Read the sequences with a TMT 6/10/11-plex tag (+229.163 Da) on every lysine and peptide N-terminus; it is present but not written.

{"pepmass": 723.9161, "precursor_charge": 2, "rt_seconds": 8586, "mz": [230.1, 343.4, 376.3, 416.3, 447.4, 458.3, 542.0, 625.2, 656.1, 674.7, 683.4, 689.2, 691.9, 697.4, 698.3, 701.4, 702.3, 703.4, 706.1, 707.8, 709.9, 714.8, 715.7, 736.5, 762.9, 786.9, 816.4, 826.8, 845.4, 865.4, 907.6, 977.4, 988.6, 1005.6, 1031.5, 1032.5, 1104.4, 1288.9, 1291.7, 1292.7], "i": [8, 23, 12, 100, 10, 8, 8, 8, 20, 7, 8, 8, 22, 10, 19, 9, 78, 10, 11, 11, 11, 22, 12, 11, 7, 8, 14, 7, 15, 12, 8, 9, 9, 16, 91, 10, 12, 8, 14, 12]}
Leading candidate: LVQQFADAGIR
Certainty: 0.99
Formula: C62[13C]4H108N17[15N]O18
Calculated monoisotopic mass: 1445.8194 Da
Matched intensity: 45%
Neutral mass: 1445.818 Da
Order not fixed by the main ion series: A6-D7, A8-R11
Marked peaks: 416.3: y4 | 1031.5: b7 | 343.4: b1 | 714.8: p-H2O++ | 698.3: b4 | 1005.6: y9 | 845.4: b5 | 1104.4: y10 | 1032.5: b7 13C | 988.6: y9-NH3

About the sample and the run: Cleaved with trypsin. Instrument: Orbitrap Fusion Lumos; fragmentation: CID. Fragment m/z values are accurate only to about 0.5.